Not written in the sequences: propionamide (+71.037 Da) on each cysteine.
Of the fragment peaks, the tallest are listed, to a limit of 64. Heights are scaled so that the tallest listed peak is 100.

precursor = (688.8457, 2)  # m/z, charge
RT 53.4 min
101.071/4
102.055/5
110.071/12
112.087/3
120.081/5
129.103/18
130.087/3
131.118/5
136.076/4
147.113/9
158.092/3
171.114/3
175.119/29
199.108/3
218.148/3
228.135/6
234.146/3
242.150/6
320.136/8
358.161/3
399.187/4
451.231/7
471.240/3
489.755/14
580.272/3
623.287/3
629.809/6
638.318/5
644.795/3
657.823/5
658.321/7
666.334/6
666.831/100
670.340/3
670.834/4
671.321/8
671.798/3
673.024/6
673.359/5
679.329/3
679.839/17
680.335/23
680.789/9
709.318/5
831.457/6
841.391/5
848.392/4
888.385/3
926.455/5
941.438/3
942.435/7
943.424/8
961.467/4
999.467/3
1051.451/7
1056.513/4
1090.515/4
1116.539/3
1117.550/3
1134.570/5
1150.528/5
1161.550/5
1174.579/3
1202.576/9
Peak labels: 175.119: y1 +R | 451.231: y3 +FE | 580.272: y4 +E | 709.318: y5 +E | 489.755: y7(2+) +IR | 638.318: y10(2+) +PAE | 199.108: b2 +TP | 399.187: b4 +AE | 926.455: b8 | 1202.576: b10 +FE | 158.092: y1-NH3 | 848.392: y6-NH3 | 961.467: y7-NH3 | 1090.515: y8-NH3 | 1161.550: y9-NH3 | 629.809: y10-NH3(2+) | 1056.513: b9-NH3 | 171.114: a2 | 242.150: a3 | 1174.579: a10 | 679.839: parent-H2O(2+) | 680.335: parent-NH3(2+) | 102.055: imm E | 112.087: imm R-NH3 | 120.081: imm F
Assignment: TPAEIREEFER (0.99)
Mods: none
Formula: C59H93N17O21
Calculated monoisotopic mass: 1375.6732 Da
Precursor mass error: +2.7 ppm
Intensity explained: 37%
Cleavages seen: 7 of 10
Protein: DnaJ homolog subfamily C member 11 (DNAJC11, Q9NVH1)
Location: 99-109
Species: Homo sapiens
Observed mass: 1375.677 Da
Order taken from the database: A3-E4, I5-R6, F9-E10

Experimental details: The sample analysed here came from Homo sapiens. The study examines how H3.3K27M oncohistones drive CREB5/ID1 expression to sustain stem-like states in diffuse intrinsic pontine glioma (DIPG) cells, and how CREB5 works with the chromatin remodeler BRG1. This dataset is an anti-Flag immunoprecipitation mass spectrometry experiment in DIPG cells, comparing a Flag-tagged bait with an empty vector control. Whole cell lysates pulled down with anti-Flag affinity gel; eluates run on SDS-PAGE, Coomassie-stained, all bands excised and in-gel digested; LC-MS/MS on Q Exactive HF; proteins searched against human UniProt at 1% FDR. The digestion used trypsin. Tandem mass spectra were obtained on Q Exactive HF by means of HCD fragmentation.